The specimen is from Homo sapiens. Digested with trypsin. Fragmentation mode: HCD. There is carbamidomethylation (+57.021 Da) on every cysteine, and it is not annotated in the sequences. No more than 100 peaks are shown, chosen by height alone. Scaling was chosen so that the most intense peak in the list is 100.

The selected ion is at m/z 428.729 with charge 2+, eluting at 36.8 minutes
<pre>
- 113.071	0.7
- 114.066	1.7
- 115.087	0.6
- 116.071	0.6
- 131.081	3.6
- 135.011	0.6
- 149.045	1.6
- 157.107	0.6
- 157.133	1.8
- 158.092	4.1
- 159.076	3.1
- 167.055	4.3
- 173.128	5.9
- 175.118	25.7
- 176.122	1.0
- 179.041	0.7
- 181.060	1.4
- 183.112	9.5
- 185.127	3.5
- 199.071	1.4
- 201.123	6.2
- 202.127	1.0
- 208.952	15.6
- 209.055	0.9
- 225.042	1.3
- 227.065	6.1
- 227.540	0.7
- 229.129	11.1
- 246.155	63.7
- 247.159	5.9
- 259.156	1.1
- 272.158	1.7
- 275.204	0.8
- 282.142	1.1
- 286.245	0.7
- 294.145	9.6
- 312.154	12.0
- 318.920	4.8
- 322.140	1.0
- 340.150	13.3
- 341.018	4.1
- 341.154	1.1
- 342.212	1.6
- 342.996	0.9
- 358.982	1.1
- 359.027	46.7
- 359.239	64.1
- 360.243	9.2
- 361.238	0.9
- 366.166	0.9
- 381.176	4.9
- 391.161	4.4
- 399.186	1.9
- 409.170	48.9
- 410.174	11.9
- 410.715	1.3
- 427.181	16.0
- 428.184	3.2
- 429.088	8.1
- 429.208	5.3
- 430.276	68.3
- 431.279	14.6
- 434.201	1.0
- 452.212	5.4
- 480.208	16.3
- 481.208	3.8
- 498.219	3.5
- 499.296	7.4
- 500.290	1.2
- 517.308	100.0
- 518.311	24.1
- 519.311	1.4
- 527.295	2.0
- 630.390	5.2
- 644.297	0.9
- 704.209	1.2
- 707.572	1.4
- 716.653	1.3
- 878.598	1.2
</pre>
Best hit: [Gln->pyro-Glu]-QDLSAIAR
Confidence: near certain
Other possibilities: nothing close
PTMs: cyclisation to pyroglutamate on the N-terminus
Matched intensity: 66%
Bonds covered: 5 of 7
Protein match: COP9 signalosome complex subunit 7a (COPS7A, Q9UBW8)
Precursor neutral mass: 855.443 Da
Peak assignments: y1 175.118, y2 246.155, y3 359.239, y5 517.308, y5^2 259.156, y6 630.390, b2 227.065, b3 340.150, b5 498.219, y1-H2O 157.107, y1-NH3 158.092, y2-NH3 229.129, y3-NH3 342.212, y5-H2O 499.296, b2-H2O 209.055, b3-H2O 322.140, b4-H2O 409.170, b5-H2O 480.208, a2 199.071, a3 312.154, internal-SA-CO 131.081, internal-AI-CO 157.133, internal-SA 159.076, internal-LS-CO 173.128, internal-LS-H2O 183.112, internal-AI 185.127, internal-LS 201.123, internal-LSA 272.158, y1 iso1 176.122, internal-LS iso1 202.127, y2 iso1 247.159, b3 iso1 341.154, y3 iso1 360.243, b4-H2O iso1 410.174, b5-H2O iso1 481.208, y5 iso1 518.311, y5 iso2 519.311